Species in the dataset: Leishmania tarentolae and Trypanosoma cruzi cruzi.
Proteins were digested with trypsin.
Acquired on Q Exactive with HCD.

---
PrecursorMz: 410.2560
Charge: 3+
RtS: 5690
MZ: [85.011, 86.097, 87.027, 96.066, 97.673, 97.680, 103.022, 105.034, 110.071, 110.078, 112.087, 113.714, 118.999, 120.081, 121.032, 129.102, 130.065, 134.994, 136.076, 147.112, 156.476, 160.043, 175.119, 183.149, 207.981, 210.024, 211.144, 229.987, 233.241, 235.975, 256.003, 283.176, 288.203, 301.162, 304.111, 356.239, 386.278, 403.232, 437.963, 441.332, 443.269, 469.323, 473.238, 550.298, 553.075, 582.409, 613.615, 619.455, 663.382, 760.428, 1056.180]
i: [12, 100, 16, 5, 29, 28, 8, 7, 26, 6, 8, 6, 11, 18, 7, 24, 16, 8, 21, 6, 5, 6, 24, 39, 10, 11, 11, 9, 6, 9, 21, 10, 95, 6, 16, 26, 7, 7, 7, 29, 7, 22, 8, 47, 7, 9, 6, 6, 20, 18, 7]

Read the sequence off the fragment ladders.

Given a precursor m/z of 410.2560 and a charge of 3+, the neutral mass equals 1227.746 Da.

y series, C-terminal residue first, counted from water plus a proton (19.018):
y1 175.119: +156.101 = R
y2 288.203: +113.084 = L/I
y3 403.232: +115.029 = D
y4 550.298: +147.066 = F
y5 663.382: +113.084 = L/I
y6 760.428: +97.046 = P
The whole peptide (MH+) lies 468.33 above the last y ion, matching unidentified residues

In the b series, reading runs from the N-terminus and begins at a proton (1.007):
b? 356.239: +355.232 = unidentified residues
b? 469.323: +113.084 = L/I

From these steps alone: <355.232>LPLFDLR. L is written for L/I.

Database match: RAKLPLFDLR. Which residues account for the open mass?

RAK weighs 355.233, for the gap of 355.232.
Whole peptide: calculated 1227.745 Da, measured 1227.746.

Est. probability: 0.99
Peak annotations: {"imm L/I": 86.097, "imm R-NH3": 112.087, "imm F": 120.081, "y1": 175.119, "int LP-CO": 183.149, "int LP": 211.144, "y2": 288.203, "b3": 356.239, "y3": 403.232, "a4": 441.332, "b4": 469.323, "int PLFD": 473.238, "y4": 550.298, "y5": 663.382, "y6": 760.428}